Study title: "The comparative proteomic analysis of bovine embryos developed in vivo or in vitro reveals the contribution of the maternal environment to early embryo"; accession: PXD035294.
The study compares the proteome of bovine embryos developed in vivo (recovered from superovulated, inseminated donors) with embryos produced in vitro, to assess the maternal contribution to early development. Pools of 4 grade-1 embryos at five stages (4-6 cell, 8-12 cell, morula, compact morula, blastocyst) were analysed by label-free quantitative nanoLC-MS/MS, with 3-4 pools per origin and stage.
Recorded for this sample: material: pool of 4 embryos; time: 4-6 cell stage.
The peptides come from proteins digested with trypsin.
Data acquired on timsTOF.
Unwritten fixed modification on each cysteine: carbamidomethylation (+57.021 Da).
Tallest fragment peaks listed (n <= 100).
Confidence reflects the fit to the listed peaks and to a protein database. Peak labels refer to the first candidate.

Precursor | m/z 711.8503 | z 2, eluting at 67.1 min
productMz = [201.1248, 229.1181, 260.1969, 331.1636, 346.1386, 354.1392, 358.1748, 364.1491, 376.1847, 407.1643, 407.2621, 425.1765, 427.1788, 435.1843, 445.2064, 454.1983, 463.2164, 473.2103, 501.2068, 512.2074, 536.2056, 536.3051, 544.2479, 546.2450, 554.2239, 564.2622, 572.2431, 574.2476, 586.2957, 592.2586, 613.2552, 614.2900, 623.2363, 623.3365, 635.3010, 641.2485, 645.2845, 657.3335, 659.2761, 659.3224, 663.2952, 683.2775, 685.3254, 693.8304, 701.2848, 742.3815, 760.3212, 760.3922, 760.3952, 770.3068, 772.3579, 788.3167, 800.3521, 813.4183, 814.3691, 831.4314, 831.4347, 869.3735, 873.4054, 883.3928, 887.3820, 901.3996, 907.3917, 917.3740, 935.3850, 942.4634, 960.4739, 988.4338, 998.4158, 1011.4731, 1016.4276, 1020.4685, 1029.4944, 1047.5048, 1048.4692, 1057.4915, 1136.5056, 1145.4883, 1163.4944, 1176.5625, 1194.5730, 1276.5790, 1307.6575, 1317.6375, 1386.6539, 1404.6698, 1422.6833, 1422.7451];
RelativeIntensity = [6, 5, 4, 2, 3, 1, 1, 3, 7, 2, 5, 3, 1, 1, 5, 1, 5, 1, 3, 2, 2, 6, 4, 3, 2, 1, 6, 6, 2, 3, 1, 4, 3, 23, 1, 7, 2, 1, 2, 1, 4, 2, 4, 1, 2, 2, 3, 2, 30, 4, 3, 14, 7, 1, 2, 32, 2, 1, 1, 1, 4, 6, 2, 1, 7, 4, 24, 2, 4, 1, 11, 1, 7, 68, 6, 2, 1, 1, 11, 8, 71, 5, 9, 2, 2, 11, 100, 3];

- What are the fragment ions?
  260.1969,y2+
407.2621,y3+
536.3051,y4+
623.3365,y5+
760.3952,y6+
831.4347,y7+
960.4739,y8+
1047.5048,y9+
1194.5730,y10+
1307.6575,y11+
229.1181,b2+
376.1847,b3+
463.2164,b4+
592.2586,b5+
663.2952,b6+
800.3521,b7+
887.3820,b8+
1016.4276,b9+
1163.4944,b10+
1276.5790,b11+
742.3815,y6-H2O+
813.4183,y7-H2O+
942.4634,y8-H2O+
1029.4944,y9-H2O+
1176.5625,y10-H2O+
358.1748,b3-H2O+
445.2064,b4-H2O+
574.2476,b5-H2O+
645.2845,b6-H2O+
869.3735,b8-H2O+
998.4158,b9-H2O+
1145.4883,b10-H2O+
201.1248,a2+
564.2622,a5+
635.3010,a6+
772.3579,a7+
988.4338,a9+
1422.6833,prec+
346.1386,int FSE-H2O
354.1392,int HSE
364.1491,int FSE
425.1765,int SEAH
435.1843,int FSEA
501.2068,int HSEF

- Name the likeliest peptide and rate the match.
  1. DLFSEAHSEFLK | near certain

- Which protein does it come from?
  Protein disulfide-isomerase A3 (PDIA3, P38657), residues 162 to 173.

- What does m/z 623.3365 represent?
  m/z 623.3365 is y5+: the last 5 residues (SEFLK), charge 1+.

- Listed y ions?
  y2, y3, y4, y5, y6, y7, y8, y9, y10 and y11.

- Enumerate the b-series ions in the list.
  b2, b3, b4, b5, b6, b7, b8, b9, b10 and b11.